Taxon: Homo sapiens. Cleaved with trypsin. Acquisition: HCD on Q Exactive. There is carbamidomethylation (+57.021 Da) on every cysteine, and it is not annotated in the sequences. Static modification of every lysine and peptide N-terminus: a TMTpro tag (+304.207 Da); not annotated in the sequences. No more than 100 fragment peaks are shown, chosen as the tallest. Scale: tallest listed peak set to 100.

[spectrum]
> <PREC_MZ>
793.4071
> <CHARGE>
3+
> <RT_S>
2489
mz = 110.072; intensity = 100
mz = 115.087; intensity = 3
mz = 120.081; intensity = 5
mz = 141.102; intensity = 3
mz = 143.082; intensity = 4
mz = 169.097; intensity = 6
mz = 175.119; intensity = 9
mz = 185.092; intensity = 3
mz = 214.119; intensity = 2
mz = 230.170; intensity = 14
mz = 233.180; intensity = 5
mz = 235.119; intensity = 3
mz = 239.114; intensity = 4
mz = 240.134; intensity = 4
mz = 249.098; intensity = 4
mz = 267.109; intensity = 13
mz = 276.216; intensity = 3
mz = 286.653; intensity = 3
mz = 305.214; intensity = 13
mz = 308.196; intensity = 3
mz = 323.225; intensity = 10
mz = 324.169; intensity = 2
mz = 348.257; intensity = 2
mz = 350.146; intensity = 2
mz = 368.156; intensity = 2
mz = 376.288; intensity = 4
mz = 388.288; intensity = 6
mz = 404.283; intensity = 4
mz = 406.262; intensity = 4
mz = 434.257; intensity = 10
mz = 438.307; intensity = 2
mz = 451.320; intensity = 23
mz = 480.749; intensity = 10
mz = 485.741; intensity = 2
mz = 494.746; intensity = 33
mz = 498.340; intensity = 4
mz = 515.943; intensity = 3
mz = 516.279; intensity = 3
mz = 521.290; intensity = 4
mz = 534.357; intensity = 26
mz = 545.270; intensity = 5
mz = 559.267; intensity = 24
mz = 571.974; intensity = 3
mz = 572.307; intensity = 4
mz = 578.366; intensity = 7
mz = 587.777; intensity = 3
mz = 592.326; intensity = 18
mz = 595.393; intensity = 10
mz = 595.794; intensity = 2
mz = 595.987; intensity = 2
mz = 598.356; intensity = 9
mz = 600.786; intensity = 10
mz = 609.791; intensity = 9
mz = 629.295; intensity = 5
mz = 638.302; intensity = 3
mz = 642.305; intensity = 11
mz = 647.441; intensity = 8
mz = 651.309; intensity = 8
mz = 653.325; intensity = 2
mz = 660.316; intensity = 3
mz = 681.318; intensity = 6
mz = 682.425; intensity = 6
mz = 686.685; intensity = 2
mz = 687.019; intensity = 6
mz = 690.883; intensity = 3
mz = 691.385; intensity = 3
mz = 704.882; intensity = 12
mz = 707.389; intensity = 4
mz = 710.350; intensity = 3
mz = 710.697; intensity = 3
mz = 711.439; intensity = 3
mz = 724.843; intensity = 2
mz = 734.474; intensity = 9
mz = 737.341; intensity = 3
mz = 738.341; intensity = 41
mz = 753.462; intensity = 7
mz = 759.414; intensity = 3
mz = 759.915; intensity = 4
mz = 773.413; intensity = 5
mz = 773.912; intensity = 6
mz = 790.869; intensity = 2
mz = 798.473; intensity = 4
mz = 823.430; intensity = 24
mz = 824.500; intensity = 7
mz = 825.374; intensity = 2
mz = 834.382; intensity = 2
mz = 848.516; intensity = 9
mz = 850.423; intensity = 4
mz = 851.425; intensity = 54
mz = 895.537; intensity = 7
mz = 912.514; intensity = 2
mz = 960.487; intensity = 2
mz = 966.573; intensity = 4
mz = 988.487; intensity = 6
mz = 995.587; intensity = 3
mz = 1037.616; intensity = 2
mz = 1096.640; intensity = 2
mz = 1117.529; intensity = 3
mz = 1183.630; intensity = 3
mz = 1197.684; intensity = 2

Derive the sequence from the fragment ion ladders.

For precursor m/z 793.4071 and charge 3+: neutral mass 2377.199 Da.

Here is the y series, read from the C-terminus and starting from water plus a proton (19.018):
y1 451.320: +432.302 = K(+304.21)
y2 598.356: +147.036 = M(+15.99)
y3 711.439: +113.083 = L/I
y4 798.473: +87.034 = S
y5 912.514: +114.041 = N
Delta mass, final y ion to intact peptide (MH+): 1465.69 = an unresolved gap

b series, read from the N-terminus, beginning at a proton (1.007):
b1 434.257: +433.250 = E with the terminal +304.21
b2 521.290: +87.033 = S
b3 681.318: +160.028 = C(+57.02)
b4 738.341: +57.023 = G
b5 851.425: +113.084 = L/I
b6 988.487: +137.062 = H
b7 1117.529: +129.042 = E

The complement of y 912.514 lies 349.17 from b 1117.529: an unresolved gap

Reading, N- to C-terminus: ESCGLHE[349.17]NSLM[Oxidation]K (unresolved stretches are given as masses). Each L may be isoleucine.

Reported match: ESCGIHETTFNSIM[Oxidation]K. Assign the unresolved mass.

TTF accounts for the 349.17 gap (calc. 349.164).
Total: 2377.190 Da calculated, 2377.199 Da from the precursor.

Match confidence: 0.99
Matched peaks: 110.072 = imm H, 851.425 = b5, 738.341 = b4, 494.746 = b6^2+, 534.357 = y2-64, 559.267 = b7^2+, 823.430 = a5, 451.320 = y1, 305.214 = intact tag, 267.109 = int HE, 600.786 = b8-18^2+, 434.257 = b1, 598.356 = y2, 609.791 = b8^2+, 848.516 = y5-64, 734.474 = y4-64, 651.309 = b9-18^2+, 647.441 = y3-64, 681.318 = b3, 988.487 = b6, 120.081 = imm F, 239.114 = int HE-28, 521.290 = b2, 572.307 = y7-17^2+, 249.098 = int HE-18, 406.262 = a1, 798.473 = y4, 995.587 = y6-64, 660.316 = b9^2+, 1117.529 = b7, 710.350 = a4, 711.439 = y3, 485.741 = b6-18^2+, 1096.640 = y7-64, 790.869 = b11^2+, 653.325 = a3, 1197.684 = y8-64, 834.382 = b12^2+, 960.487 = a6, 350.146 = int HET-18, 825.374 = b12-18^2+, 912.514 = y5, 368.156 = int HET, 724.843 = b10-18^2+